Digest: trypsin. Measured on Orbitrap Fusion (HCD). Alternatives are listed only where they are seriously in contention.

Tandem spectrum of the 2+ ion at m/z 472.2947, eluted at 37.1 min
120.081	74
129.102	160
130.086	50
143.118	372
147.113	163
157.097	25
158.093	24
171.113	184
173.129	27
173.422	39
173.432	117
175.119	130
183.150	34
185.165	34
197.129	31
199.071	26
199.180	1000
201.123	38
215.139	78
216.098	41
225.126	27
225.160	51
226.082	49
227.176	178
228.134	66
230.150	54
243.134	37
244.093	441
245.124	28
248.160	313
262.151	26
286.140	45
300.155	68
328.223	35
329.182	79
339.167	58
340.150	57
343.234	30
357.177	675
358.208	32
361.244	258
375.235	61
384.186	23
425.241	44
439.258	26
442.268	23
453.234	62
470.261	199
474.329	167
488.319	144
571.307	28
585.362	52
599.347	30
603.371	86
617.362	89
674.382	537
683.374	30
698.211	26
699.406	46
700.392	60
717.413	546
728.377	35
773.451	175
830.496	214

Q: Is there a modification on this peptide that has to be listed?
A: Nope.

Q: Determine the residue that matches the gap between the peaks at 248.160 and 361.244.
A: The gap comes to 113.084. The residue that fits is leucine or isoleucine (L/I), residue mass 113.084.

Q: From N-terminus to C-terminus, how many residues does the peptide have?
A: It has 8 residues.

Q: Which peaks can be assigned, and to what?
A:
y1-H2O 129.10
y1-NH3 130.09
y1 147.11
int. LT-H2O 197.13
a2 199.18
int. LT 215.14
int. NE-CO 216.10
int. NE-H2O 226.08
b2 227.18
int. LN 228.13
y2-H2O 230.15
int. EL 243.13
int. NE 244.09
y2 248.16
int. LLT 328.22
int. LNE-H2O 339.17
y3-H2O 343.23
int. LNE 357.18
y3 361.24
a4 442.27
b4-NH3 453.23
b4 470.26
y4 474.33
y5-H2O 585.36
y5 603.37
y6-H2O 699.41
y6-NH3 700.39
y6 717.41
y7 830.50

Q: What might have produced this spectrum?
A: LLNELLTK
ID confidence: very high
Likely co-fragmented peptide: GLVGEIISR, 2+, precursor 472.28. Ions: b2 171.11, y1 175.12, y2 262.15, y3 375.24, y4 488.32, y5 617.36, y6 674.38, y7 773.45